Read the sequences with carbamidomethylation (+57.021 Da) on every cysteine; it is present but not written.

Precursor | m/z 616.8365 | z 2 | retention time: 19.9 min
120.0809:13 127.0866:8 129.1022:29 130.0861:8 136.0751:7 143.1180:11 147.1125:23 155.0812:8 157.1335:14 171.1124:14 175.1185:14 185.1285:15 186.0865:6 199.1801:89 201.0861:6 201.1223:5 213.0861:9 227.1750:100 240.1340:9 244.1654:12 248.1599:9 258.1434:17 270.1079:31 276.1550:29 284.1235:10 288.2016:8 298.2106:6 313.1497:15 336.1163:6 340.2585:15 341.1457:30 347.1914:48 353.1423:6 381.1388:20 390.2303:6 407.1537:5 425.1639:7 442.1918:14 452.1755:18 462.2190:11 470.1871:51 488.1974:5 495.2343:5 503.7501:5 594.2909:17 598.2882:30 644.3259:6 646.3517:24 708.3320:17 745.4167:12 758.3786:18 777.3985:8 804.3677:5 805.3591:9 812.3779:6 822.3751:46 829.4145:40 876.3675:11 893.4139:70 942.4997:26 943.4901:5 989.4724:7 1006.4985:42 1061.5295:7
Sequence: LLIANNGM(ox)AATK, near certain, 99%
Molecular formula: C52H93N15O17S
Calculated mass: 1231.6595 Da
Error: -0.8 ppm
Share of listed intensity explained: 52%
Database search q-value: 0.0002
Neutral mass: 1231.658 Da
Assigned peaks: y1 = 147.1125; y2 = 248.1599; y4 = 390.2303; y6 = 594.2909; y7 = 708.3320; y8 = 822.3751; y9 = 893.4139; y10 = 1006.4985; y10^2 = 503.7501; b2 = 227.1750; b3 = 340.2585; y1-H2O = 129.1022; y1-NH3 = 130.0861; y8-CH4SO = 758.3786; y8-H2O = 804.3677; y9-CH4SO = 829.4145; y10-CH4SO = 942.4997; y10-NH3 = 989.4724; y10-NH3^2 = 495.2343; a2 = 199.1801; int(IA-CO) = 157.1335; int(IA) = 185.1285; int(AN) = 186.0865; int(LIA) = 298.2106

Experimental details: Proteolysis was carried out with trypsin. Fragmented by HCD.